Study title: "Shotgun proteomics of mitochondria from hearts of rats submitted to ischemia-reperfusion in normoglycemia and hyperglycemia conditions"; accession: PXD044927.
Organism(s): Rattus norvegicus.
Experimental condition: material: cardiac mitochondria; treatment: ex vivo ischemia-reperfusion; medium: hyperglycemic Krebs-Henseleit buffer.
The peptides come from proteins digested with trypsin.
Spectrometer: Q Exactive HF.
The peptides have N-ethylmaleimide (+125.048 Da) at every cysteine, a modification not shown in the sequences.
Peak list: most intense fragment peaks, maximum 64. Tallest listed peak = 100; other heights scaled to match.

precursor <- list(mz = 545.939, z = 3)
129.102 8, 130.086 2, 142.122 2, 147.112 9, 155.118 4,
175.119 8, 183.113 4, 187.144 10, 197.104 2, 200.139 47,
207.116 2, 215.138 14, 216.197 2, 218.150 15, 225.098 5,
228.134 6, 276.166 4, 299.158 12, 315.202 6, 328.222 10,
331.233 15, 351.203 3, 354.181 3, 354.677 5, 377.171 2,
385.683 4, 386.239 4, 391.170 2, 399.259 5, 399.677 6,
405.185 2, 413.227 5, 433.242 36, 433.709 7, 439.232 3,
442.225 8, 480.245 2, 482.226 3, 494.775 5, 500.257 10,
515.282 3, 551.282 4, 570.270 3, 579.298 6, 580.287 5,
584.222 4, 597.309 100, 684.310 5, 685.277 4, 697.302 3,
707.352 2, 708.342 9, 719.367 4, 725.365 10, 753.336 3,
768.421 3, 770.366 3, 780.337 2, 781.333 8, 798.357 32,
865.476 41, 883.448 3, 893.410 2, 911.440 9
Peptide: LTSHMNNLQPSHTR
Confidence in the match: very high, 99%
Theoretical neutral mass: 1634.7947 Da; Share of listed intensity explained: 59%; Cleavages seen: 11 of 13; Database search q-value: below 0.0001; Observed mass: 1634.795 Da
What each peak is:
ion	m/z
y5	597.309
internal NL-CO	200.139
b7	798.357
b2	215.138
y5^2	299.158
a2	187.144
y4	500.257
y6	725.365
y6-NH3	708.342
b8	911.440
y1	175.119
b7-NH3	781.333
internal NL	228.134
b7^2	399.677
y5-H2O	579.298
b6	684.310
y3	413.227
y5-NH3	580.287
internal SH	225.098
y6-NH3^2	354.677
y2	276.166
b4	439.232
b5	570.270
y6-H2O^2	354.181
a8	883.448
b7-H2O	780.337
internal SH-CO	197.104
b7-NH3^2	391.170
y6-H2O	707.352
y3^2	207.116